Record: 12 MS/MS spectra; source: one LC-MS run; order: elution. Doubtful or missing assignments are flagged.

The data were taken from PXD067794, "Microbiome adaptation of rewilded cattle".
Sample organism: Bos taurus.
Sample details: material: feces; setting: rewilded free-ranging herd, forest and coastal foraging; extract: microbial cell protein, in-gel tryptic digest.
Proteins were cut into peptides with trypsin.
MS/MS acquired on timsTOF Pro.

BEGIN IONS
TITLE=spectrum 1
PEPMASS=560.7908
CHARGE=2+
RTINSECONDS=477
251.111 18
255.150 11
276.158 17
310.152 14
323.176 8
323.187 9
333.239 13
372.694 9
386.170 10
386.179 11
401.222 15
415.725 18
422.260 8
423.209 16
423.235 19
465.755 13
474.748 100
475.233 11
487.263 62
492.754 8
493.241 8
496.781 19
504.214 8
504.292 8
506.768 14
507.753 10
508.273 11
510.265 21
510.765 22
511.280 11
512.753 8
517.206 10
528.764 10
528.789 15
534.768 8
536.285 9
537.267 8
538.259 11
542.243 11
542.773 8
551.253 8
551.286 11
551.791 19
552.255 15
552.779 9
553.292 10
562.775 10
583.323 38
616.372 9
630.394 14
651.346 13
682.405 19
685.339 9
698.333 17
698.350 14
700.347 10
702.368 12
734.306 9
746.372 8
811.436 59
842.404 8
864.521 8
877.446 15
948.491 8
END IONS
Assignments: y7²⁺ 474.75; b8²⁺ 487.26; y6 811.44; y4 583.32; y8²⁺ iso1 510.77; y8²⁺ 510.27; b4 423.24; p-H2O²⁺ 551.79; y2 276.16; b7²⁺ 423.21; y5 698.35; b3 310.15; b6 651.35; b5 538.26; int IDIH(+57.02) 536.29; y7 948.49
Ranked matches:
#1 TAHIDIH(+57.02)KE: 0.75
#2 other: 0.25

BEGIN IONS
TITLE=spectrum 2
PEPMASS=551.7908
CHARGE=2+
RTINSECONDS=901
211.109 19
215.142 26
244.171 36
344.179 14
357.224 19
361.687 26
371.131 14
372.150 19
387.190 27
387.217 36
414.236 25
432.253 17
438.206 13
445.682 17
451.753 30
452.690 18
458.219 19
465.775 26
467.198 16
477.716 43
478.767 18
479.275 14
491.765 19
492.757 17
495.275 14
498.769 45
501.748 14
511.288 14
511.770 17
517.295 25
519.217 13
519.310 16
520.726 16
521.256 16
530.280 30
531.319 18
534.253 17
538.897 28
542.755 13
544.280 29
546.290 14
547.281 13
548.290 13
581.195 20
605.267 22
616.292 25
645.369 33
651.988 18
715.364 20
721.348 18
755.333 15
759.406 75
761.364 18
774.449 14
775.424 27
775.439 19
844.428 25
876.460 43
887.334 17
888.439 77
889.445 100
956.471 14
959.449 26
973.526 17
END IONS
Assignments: y7 888.44; y6 759.41; y5 645.37; y3-NH3 387.19; b2 215.14; y4 517.30; int Q(+0.98)NQ 372.15; b4 458.22; y8-NH3²⁺ 492.76; b3 344.18; b8 956.47
Ranked matches:
#1 TIQ(+0.98)NQLQEK: 0.98
Molecular formula: C46H79N13O18
Precursor mass error: +0.4 ppm
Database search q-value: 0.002
Order not fixed by the main ion series: T1-I2, L6-E8

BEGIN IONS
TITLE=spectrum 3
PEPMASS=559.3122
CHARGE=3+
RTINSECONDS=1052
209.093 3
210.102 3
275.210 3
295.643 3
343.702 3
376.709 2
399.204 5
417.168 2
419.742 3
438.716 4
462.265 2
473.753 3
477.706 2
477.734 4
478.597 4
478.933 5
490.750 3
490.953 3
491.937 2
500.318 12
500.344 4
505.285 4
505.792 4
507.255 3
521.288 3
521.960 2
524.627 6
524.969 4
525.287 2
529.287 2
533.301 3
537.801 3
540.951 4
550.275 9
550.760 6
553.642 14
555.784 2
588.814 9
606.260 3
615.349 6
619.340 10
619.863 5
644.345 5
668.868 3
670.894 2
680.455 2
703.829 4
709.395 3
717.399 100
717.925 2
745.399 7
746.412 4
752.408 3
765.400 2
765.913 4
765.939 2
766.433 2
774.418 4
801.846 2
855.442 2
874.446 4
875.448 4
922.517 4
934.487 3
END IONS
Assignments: y12²⁺ 717.40; p-NH3³⁺ 553.64; y4 500.32; y10²⁺ 619.34; b10²⁺ 588.81; y5 615.35; int PVW(+15.99) 399.20; y8 922.52; y2 275.21; y11²⁺ 668.87; y6 752.41; b13²⁺ 765.40; y6²⁺ 376.71
Ranked matches:
#1 NKPVW(+15.99)IGLHDPQKK: 0.75
#2 other: 0.25

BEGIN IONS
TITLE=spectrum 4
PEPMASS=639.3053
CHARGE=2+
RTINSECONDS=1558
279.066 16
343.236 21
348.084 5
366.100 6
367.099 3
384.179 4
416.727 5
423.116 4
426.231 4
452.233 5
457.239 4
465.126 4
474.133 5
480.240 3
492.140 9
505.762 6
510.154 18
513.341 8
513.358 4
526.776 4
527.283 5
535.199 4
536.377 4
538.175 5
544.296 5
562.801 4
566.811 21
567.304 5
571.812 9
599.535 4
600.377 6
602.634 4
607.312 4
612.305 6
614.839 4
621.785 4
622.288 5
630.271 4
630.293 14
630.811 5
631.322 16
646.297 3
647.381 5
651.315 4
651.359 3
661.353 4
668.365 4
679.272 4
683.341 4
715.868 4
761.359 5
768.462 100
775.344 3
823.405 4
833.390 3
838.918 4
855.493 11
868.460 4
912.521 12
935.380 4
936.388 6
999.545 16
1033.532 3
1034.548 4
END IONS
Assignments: y8 768.46; y3 343.24; b5 510.15; y11 999.55; b2 279.07; p-H2O²⁺ 630.29; y10 912.52; y9 855.49; b5-H2O 492.14; y5 513.34; y6 600.38; b3 366.10; b3-H2O 348.08; b10 935.38; b4 423.12
Ranked matches:
#1 DM(+31.99)SGSPASGIPVK: 0.90
Molecular formula: C52H88N14O21S
Precursor mass error: -0.7 ppm
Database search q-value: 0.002
Order not fixed by the main ion series: D1-M2, P6-A7, G9-I10, P11-K13

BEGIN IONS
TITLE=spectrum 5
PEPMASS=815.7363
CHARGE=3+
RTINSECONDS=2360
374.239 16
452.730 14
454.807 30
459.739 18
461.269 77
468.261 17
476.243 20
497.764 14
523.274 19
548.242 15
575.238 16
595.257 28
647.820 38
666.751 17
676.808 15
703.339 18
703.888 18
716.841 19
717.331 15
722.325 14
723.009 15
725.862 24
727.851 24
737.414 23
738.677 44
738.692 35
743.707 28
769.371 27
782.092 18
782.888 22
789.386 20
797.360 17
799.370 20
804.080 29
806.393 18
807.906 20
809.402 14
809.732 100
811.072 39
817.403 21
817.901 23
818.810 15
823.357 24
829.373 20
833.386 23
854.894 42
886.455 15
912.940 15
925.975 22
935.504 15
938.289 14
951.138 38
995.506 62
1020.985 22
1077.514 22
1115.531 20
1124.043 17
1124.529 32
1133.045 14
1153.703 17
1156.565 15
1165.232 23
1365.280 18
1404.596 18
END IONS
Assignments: p-H2O³⁺ 809.73; y4 461.27; y8 995.51; b16²⁺ 854.89; b14²⁺ 725.86; y6 737.41; b20-NH3²⁺ 1077.51; y14²⁺ 799.37; y20-NH3²⁺ 1115.53; b10-H2O²⁺ 523.27; b14-H2O²⁺ 716.84; b9-NH3²⁺ 459.74; y20²⁺ 1124.04; y3 374.24; y16²⁺ 912.94; b9 935.50; b14-NH3²⁺ 717.33
Ranked matches:
#1 VVLGDHNLSQNDGTEQ(+0.98)YISVQK: 0.40
#2 other: 0.60

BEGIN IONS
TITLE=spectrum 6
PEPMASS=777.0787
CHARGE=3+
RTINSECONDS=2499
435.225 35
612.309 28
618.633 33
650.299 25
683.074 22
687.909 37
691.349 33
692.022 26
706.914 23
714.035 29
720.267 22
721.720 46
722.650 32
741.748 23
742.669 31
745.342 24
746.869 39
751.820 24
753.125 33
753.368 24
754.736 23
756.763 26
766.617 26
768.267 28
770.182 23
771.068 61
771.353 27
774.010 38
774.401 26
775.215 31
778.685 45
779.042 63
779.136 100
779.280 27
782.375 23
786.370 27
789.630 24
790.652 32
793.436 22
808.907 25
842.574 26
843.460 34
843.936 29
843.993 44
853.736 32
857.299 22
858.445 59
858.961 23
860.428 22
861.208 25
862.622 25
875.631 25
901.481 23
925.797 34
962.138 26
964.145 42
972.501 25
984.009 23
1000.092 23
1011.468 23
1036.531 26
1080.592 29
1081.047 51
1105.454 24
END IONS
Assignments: p-H2O³⁺ 771.07; y7 858.45; b15²⁺ 843.46; y17²⁺ 1036.53; y13²⁺ 808.91; y6 745.34
Ranked matches:
#1 AVSNEIVRFPTEKLTPDQ(+0.98)QR: 0.20
#2 AVSNEIVRFPTEKLTPDQQ(+0.98)R: 0.20
#3 other: 0.60
The site of the modification is ambiguous.

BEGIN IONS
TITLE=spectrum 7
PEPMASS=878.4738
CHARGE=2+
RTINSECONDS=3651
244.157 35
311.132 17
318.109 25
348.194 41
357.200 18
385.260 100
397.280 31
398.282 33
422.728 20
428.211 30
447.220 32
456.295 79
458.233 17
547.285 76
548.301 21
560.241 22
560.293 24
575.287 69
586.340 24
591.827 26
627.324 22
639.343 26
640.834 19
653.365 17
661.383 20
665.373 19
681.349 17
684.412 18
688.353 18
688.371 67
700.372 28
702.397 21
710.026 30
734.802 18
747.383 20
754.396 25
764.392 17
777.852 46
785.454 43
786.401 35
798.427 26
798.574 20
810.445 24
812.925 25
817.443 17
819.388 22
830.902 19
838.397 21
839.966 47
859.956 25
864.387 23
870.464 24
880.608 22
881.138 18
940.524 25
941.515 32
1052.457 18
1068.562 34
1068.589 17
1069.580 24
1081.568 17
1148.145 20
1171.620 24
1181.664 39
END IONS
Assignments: y3 385.26; y4 456.30; b5 575.29; b6 688.37; y11 1181.66; b4 428.21; b8-H2O 798.43; y8 940.52; b11 1171.62; y6 684.41; y10 1068.59
Ranked matches:
#1 ALQDFLGAQQVQ(+0.98)APLR: 0.95
Molecular formula: C78H126N22O24
Precursor mass error: +0.9 ppm
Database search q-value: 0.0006
Order not fixed by the main ion series: A1-D4, G7-A8, P14-R16

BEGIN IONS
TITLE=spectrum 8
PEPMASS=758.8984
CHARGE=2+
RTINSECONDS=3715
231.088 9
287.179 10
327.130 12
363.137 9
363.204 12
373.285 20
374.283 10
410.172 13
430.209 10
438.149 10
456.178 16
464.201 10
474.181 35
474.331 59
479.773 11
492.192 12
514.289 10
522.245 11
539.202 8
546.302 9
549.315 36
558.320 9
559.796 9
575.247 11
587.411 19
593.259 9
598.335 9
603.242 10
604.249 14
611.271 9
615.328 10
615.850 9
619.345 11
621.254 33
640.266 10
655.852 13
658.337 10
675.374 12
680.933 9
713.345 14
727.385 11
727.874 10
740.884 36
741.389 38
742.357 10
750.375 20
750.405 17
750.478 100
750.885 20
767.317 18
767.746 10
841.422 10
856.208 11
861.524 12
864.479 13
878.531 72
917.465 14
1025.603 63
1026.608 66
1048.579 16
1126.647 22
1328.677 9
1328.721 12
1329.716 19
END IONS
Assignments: y6 750.48; y7 878.53; y8 iso1 1026.61; y8 1025.60; y4 474.33; b5-H2O 474.18; b6-H2O 621.25; y9 1126.65; y3 373.29; p-NH3²⁺ 750.38; y11 iso1 1329.72; y5 587.41; b7 767.32; y11-H2O²⁺ 655.85; y11 1328.72; b5 492.19; a5 464.20
Ranked matches:
#1 TSSS(+27.99)TFQYITLLK: 0.50
#2 TSS(+27.99)STFQYITLLK: 0.30
#3 other: 0.20
The site of the modification is ambiguous.

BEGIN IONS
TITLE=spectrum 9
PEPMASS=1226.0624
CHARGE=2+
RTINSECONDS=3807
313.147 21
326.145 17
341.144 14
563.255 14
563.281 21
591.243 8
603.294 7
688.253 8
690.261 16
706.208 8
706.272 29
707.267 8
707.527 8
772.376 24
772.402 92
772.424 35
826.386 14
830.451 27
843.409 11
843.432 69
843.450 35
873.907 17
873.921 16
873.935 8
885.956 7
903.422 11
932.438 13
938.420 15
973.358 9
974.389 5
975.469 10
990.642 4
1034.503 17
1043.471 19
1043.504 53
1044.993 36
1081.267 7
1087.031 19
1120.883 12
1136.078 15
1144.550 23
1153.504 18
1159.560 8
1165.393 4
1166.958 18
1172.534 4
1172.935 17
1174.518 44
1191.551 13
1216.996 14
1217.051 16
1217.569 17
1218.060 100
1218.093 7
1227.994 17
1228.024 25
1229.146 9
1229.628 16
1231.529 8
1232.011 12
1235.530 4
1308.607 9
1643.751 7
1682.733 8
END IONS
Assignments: y7 772.40; y8 843.43; y19²⁺ 1043.50; b6 706.27; y20²⁺ 1087.03; y19-H2O²⁺ 1034.50; p-NH3²⁺ 1217.57; int PGNG 326.15; p-H2O²⁺ 1217.05; int PQD 341.14; b5 591.24; y21-H2O²⁺ 1159.56; b6-H2O 688.25; b9 974.39
Ranked matches:
#1 DYSPQDPGNGLYW(+15.99)VAPLNTDGR: 0.20
#2 DYSPQDP(+15.99)GNGLYWVAPLNTDGR: 0.15
#3 other: 0.65
The site of the modification is ambiguous.

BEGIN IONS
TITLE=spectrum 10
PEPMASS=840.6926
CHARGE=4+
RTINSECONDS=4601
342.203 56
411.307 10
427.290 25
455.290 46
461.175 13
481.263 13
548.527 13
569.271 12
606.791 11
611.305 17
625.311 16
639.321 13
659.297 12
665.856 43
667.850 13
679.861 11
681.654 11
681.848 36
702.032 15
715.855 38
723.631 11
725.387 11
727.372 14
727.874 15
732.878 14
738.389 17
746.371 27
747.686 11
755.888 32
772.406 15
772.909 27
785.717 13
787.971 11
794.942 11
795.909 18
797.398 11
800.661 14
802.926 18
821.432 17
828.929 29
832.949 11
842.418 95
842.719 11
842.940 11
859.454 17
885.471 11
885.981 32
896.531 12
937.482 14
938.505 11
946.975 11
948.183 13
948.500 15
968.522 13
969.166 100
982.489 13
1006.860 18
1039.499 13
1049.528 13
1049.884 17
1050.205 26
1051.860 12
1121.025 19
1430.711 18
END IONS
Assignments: y26³⁺ 969.17; b3 342.20; b4 455.29; y13²⁺ 715.86; y15²⁺ 828.93; b13²⁺ 746.37; y14²⁺ iso1 772.91; a4 427.29; y13 1430.71; b14²⁺ 795.91; y27³⁺ 1006.86; y28³⁺ 1049.88; y14²⁺ 772.41; y16²⁺ 885.47
Ranked matches:
#1 VLELPYEGKDLSM(+15.99)VILLPDDIQ(+0.98)DEATGLKK: 0.65
#2 other: 0.35

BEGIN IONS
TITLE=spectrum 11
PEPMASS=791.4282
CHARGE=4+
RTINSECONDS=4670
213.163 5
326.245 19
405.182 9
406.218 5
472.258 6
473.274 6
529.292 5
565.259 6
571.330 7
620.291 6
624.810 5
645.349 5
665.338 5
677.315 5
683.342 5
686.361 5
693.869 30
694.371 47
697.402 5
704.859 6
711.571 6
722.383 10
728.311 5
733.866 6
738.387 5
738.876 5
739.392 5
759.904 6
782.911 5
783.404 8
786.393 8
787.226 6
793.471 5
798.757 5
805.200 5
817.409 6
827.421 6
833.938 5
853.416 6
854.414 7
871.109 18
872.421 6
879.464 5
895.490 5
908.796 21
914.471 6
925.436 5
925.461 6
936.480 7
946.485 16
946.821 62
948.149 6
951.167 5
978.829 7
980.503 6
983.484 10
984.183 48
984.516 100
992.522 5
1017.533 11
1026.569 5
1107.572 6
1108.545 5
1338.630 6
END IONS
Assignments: y25³⁺ iso1 984.52; y25³⁺ 984.18; y12²⁺ iso1 694.37; y12²⁺ 693.87; y23³⁺ 908.80; b3 326.25; y24³⁺ 946.49; y5 571.33; y8 914.47; y21³⁺ 827.42; b13²⁺ 782.91; y6 686.36; y11²⁺ 645.35; y25⁴⁺ 738.39; b2 213.16; y18²⁺ 1026.57
Ranked matches:
#1 IVLLDESFH(+57.02)PLNELVPLVYVEDPKGNR: 0.25
#2 IVLLD(+57.02)ESFHPLNELVPLVYVEDPKGNR: 0.05
#3 other: 0.70
The site of the modification is ambiguous.

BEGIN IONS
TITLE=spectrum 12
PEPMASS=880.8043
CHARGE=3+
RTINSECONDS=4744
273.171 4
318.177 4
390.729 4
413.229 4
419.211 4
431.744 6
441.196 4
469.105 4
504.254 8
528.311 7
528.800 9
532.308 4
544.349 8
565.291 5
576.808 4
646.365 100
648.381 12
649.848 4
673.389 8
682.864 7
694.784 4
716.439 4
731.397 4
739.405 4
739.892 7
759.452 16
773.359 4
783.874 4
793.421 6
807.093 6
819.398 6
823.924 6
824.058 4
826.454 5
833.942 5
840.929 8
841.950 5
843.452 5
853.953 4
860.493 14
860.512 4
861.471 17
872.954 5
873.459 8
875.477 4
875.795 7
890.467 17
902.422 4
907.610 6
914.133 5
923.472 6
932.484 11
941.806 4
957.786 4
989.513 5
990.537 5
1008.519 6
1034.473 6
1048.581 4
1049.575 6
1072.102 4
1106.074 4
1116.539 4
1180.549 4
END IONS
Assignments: y5 646.37; b8 861.47; y16²⁺ 890.47; y6 759.45; y7 860.49; y17-NH3²⁺ 932.48; b6 673.39; b5 544.35; y14²⁺ 793.42; b8-H2O 843.45; y15²⁺ 841.95; b3 318.18; y3-NH3 419.21; y9 1048.58; int PDLN(+0.98) 441.20
Ranked matches:
#1 IFGLLESTPPPPDLN(+0.98)STTIPLNFR: 0.75
#2 other: 0.25